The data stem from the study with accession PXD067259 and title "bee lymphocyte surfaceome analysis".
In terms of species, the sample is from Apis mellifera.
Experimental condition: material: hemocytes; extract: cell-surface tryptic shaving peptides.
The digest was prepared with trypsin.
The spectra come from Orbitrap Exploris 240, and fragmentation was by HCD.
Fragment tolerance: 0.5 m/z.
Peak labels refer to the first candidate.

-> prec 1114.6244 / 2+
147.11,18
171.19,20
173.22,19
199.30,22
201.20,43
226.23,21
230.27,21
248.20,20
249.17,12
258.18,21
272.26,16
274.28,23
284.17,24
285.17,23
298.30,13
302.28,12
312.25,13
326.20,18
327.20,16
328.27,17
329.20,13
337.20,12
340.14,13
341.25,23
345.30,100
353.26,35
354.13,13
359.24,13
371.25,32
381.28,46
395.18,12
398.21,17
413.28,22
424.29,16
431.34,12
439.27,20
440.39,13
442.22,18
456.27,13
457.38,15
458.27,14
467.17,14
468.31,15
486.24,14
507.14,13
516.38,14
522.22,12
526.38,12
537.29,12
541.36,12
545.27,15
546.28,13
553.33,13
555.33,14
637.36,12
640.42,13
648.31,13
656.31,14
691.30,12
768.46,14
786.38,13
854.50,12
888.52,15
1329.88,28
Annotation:
  147.11 y1 +K
  248.20 y2 +T
  345.30 y3 +P
  545.27 y5 +SI
  888.52 y8 +LTE
  1329.88 y12
  201.20 b2 +AE
  302.28 b3 +T
  786.38 b8
  230.27 y2-H2O
  328.27 y3-NH3
  284.17 b3-H2O
  371.25 b4-H2O
  541.36 b6-H2O
  656.31 b7-NH3
  768.46 b8-H2O
  173.22 a2
  274.28 a3
Assignment: AETSLGNLLLNTLLTESIPTK, near certain
Mods: none | Elemental formula: C98H170N24O34 | Theoretical neutral mass: 2227.2311 Da | Precursor mass error: +1.4 ppm | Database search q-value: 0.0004 | From protein: Nuclear pore complex protein Nup50 isoform X1 (LOC410864, A0A7M7GVT8) | Location: 465-485 | Measured neutral mass: 2227.234 Da